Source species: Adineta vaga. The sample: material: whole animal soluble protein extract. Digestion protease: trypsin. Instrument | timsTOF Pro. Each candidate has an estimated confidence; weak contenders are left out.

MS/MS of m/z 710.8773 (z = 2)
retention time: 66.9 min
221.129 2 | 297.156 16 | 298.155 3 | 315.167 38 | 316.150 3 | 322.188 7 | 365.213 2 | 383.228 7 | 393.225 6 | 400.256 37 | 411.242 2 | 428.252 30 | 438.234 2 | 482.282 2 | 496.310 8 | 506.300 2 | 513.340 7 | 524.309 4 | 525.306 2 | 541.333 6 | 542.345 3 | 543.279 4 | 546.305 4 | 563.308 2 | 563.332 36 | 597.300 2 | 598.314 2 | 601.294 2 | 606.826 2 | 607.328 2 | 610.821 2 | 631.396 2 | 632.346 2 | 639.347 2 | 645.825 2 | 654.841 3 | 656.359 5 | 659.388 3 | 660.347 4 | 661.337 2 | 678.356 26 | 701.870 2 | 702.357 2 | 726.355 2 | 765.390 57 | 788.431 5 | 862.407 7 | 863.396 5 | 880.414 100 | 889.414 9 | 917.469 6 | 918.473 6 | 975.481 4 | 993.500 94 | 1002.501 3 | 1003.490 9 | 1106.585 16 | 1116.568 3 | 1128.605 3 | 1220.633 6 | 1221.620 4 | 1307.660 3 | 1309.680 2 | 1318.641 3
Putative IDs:
- LSNIIDSN[Deamidated]GLAFR | 0.99
Modified residues: deamidation on N8
Chemical formula: C62H101N17O21
Calculated mass: 1419.7358 Da
Bonds covered: 10 of 12
Observed mass: 1419.740 Da
Stretches of unproven order: G9-L10, F12-R13
Fragment assignments:
- b_3-H2O, 297.156
- b_3, 315.167
- internal-IDS, 316.150
- y_2, 322.188
- y_3, 393.225
- a_4, 400.256
- b_4, 428.252
- a_5, 513.340
- b_5-NH3, 524.309
- b_5, 541.333
- y_5-NH3, 546.305
- y_5, 563.332
- y_11 2+, 610.821
- y_12-NH3 2+, 645.825
- b_6, 656.359
- y_6-NH3, 661.337
- y_6, 678.356
- parent-H2O 2+, 701.870
- parent-NH3 2+, 702.357
- y_7, 765.390
- y_8-H2O, 862.407
- y_8-NH3, 863.396
- y_8, 880.414
- y_9-H2O, 975.481
- y_9, 993.500
- y_10, 1106.585
- y_11, 1220.633
- y_12, 1307.660